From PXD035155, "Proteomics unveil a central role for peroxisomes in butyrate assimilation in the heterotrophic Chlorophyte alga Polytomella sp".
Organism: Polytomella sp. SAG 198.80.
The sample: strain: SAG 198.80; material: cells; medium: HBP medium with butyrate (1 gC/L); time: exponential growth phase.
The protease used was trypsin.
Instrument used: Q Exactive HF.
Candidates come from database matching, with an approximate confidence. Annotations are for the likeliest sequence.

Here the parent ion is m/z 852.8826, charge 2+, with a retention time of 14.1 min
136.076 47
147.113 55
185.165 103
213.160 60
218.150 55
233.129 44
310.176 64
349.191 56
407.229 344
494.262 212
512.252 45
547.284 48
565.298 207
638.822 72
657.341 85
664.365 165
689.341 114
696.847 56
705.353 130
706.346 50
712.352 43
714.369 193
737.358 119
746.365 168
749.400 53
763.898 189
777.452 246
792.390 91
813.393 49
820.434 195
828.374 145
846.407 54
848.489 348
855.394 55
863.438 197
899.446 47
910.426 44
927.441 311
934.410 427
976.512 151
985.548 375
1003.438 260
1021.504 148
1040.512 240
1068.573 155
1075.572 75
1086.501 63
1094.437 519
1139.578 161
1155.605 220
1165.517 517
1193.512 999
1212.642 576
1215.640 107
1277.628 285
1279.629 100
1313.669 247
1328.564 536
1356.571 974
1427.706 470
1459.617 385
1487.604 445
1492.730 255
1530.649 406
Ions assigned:
| m/z | ion |
|---|---|
| 147.11 | y1 +K |
| 218.15 | y2 +A |
| 349.19 | y3 +M |
| 512.25 | y4 +Y |
| 934.41 | b8 |
| 1094.44 | b9 +C(+57.02) |
| 1193.51 | b10 +V |
| 1356.57 | b11 +Y |
| 1487.60 | b12 +M |
| 1165.52 | a10 |
| 1459.62 | a12 |
| 136.08 | imm(Y) |
Candidate: (+42.01)-STTTTREDC(+57.02)VYMAK
Posterior probability: 0.90
Could also be: none found
Modified residues: acetylation on the N-terminus and carbamidomethylation on C9; Formula: C69H113N19O27S2; Monoisotopic mass: 1703.7495 Da; Intensity explained: 33%; Source protein: 14-3-3 domain-containing protein (PPAR00522_LOCUS3004, A0A7S0YEX3); Protein positions: 2-15